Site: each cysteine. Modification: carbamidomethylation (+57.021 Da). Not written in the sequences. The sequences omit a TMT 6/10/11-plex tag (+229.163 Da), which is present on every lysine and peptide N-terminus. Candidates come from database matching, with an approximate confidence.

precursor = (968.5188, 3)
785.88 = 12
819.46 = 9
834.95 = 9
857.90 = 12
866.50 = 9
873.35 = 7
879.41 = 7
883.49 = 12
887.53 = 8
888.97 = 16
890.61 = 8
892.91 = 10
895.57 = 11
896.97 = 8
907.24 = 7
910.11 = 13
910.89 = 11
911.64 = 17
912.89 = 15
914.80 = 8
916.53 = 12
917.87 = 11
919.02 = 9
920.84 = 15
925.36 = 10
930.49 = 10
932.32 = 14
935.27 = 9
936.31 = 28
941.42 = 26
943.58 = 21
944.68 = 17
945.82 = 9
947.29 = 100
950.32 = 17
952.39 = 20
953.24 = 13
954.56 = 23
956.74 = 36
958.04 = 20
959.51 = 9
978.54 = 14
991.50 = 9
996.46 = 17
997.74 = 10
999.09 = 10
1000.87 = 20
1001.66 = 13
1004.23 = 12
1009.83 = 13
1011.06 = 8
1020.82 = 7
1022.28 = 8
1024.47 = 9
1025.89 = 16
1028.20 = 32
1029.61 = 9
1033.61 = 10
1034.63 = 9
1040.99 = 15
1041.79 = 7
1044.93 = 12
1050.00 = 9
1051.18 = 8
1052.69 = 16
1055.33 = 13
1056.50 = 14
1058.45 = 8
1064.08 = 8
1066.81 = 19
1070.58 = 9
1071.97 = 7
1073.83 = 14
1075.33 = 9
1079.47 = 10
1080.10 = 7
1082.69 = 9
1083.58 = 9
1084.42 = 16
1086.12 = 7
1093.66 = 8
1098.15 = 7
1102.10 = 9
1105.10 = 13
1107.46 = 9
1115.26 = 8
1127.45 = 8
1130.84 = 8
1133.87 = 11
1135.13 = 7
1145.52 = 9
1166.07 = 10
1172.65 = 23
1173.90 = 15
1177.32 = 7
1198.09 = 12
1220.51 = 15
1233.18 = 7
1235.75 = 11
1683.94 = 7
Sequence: GLTLSWIGDGNNILHSIM(+15.99)MSAAK (0.60); else GLTLSWIGDGNNILHSIMM(+15.99)SAAK (0.30)
These differ only in where the modification sits.
Protein match: Ornithine transcarbamylase, mitochondrial (Otc, P00481)
Protein positions: 188-210
Organism: Rattus norvegicus
Neutral mass: 2902.535 Da
Ion assignments, taking the likeliest candidate:
1172.65,b9+
954.56,b16++
952.39,y16++
996.46,y7+
1220.51,y9+
978.54,y7-H2O+
785.88,b13++
883.49,y6+
1102.10,y18++
1083.58,y8+
1145.52,y19++
887.53,b6+
1683.94,b14+
873.35,y22+++

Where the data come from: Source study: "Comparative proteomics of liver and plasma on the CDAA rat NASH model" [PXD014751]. Species of origin: Rattus norvegicus. The digesting enzyme was trypsin. Instrument used: Orbitrap Fusion Lumos. Fragmentation used: CID. Fragment m/z values are accurate only to about 0.5.